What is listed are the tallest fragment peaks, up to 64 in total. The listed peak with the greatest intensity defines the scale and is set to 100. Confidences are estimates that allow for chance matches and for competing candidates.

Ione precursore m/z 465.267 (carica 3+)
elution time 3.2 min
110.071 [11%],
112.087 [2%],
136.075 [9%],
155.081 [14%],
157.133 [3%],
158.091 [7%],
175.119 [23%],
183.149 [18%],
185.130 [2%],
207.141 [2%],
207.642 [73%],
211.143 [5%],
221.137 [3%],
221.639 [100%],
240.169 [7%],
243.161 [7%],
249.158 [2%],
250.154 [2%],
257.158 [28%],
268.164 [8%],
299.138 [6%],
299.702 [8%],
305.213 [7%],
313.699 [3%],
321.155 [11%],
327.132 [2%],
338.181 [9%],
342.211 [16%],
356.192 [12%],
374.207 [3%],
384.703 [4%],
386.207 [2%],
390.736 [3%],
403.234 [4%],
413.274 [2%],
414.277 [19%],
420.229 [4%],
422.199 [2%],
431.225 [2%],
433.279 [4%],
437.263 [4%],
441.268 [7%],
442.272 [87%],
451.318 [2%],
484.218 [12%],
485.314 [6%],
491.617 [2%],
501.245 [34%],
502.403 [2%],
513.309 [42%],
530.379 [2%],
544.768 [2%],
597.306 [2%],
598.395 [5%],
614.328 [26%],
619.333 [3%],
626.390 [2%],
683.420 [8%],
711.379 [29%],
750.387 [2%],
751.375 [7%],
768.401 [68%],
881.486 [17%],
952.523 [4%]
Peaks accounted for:
175.119: y1 +R
338.181: y2 +Y
501.245: y3 +Y
614.328: y4 +I
711.379: y5 +P
356.192: y5 2+
768.401: y6 +G
384.703: y6 2+
881.486: y7 +L
952.523: y8 +A
442.272: b1 +[TMTpro]-H
221.639: b1 2+
513.309: b2 +A
257.158: b2 2+
626.390: b3 +L
313.699: b3 2+
683.420: b4 +G
342.211: b4 2+
390.736: b5 2+ +P
158.091: y1-NH3
321.155: y2-NH3
484.218: y3-NH3
597.306: y4-NH3
751.375: y6-NH3
414.277: a1
485.314: a2
598.395: a3
155.081: int GP
157.133: int AL-CO
183.149: int PI-CO
185.130: int AL
211.143: int PI
268.164: int LGP
299.138: int YY-CO
327.132: int YY
374.207: int PIY
431.225: int GPIY
110.071: Imm-H
112.087: Imm-R-NH3
136.075: Imm-Y
305.213: intact tag
Putative peptide: [TMTpro]-HALGPIYYR
Estimated probability: 0.99
Modifications: a TMTpro tag on the N-terminus | Chemical formula: C60[13C]7H101N15[15N]2O15 | Monoisotopic mass: 1392.7839 Da | Intensity explained: 82% | Neutral mass: 1392.779 Da | Specificity: one end was not made by the enzyme | Order not shown by the fragments: none

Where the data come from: Species of origin: Homo sapiens. Experimental condition: run type: fraction series; material: spinal cord tissue; extract: high-pH reversed-phase peptide fraction; fraction: 05. Cleavage enzyme: trypsin. The spectra come from Orbitrap Astral, and fragmentation was by HCD.